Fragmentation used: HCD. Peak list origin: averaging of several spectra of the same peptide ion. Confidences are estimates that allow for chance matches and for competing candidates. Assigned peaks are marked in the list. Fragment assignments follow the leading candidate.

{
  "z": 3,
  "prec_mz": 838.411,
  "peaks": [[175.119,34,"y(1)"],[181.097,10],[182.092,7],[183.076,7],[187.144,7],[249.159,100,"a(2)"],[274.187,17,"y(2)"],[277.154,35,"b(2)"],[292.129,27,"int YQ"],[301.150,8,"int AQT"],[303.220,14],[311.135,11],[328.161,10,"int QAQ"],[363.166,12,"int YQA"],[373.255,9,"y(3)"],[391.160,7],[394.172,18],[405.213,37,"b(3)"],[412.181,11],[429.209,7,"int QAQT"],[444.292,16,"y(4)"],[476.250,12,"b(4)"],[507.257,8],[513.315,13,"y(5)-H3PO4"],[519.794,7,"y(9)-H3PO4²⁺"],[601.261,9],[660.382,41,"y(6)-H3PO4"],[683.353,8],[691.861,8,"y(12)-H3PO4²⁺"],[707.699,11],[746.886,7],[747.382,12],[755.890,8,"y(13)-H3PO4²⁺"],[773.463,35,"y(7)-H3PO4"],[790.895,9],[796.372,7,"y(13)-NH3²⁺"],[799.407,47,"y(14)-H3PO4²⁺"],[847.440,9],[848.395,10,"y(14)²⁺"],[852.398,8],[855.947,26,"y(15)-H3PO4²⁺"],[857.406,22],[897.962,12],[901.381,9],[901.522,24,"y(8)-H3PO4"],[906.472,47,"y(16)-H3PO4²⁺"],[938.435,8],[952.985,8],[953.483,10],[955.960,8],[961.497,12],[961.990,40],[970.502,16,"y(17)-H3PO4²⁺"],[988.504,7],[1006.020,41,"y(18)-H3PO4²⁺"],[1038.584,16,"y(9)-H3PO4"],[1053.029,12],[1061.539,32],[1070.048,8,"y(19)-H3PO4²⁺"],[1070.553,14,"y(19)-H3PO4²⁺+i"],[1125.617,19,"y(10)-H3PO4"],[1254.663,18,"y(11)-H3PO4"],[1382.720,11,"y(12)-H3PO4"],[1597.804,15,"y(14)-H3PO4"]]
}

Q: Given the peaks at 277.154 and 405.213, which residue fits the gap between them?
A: The separation is 128.059, consistent with glutamine (Q) at residue mass 128.059.

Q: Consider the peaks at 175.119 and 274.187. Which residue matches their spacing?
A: A residue mass of 99.068, that of valine (V), matches the observed gap of 99.068.

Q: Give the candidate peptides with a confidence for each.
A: LYQAQTLSQQESHQLFS[Phospho]AVVR - confident